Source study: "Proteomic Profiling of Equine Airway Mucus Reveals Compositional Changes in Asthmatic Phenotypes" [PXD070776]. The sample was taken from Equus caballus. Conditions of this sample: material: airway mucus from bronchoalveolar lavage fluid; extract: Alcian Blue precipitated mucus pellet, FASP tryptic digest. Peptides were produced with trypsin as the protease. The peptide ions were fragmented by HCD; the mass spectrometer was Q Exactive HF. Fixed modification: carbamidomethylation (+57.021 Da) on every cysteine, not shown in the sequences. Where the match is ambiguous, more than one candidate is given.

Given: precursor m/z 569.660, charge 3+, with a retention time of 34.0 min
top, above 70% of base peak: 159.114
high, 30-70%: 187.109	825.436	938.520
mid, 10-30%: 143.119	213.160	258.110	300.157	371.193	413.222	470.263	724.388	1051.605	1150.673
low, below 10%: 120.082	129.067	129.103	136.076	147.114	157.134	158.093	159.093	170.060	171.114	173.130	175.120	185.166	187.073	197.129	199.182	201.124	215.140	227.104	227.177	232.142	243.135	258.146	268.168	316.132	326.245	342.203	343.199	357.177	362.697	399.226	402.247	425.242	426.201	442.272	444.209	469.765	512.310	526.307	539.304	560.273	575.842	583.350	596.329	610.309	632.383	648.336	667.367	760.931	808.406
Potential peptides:
- SVAGEIVLITGAGHGLGR 0.85
- SVAGEIVLITGAGHGIGR 0.10
Modifications: none | Formula: C74H127N23O23 | Monoisotopic mass: 1705.9475 Da | Backbone bonds with an ion: 14 of 17
Interpreted peaks (top candidate):
- 175.120: y1+
- 232.142: y2+
- 402.247: y4+
- 539.304: y5+
- 596.329: y6+
- 667.367: y7+
- 724.388: y8+
- 362.697: y8++
- 825.436: y9+
- 413.222: y9++
- 938.520: y10+
- 469.765: y10++
- 1051.605: y11+
- 526.307: y11++
- 1150.673: y12+
- 575.842: y12++
- 632.383: y13++
- 760.931: y16++
- 187.109: b2+
- 258.146: b3+
- 444.209: b5+
- 158.093: y1-NH3+
- 808.406: y9-NH3+
- 426.201: b5-H2O+
- 159.114: a2+
- 129.067: int. AG
- 143.119: int. VA-CO
- 171.114: int. VA
- 185.166: int. IV-CO
- 187.073: int. GE
- 197.129: int. IT-H2O
- 199.182: int. LI-CO
- 213.160: int. IV
- 215.140: int. IT
- 227.177: int. LI
- 243.135: int. EI
- 258.110: int. AGE
- 300.157: int. GEI
- 326.245: int. IVL
- 342.203: int. EIV
- 343.199: int. ITGA
- 357.177: int. VAGE
- 371.193: int. AGEI
- 399.226: int. GEIV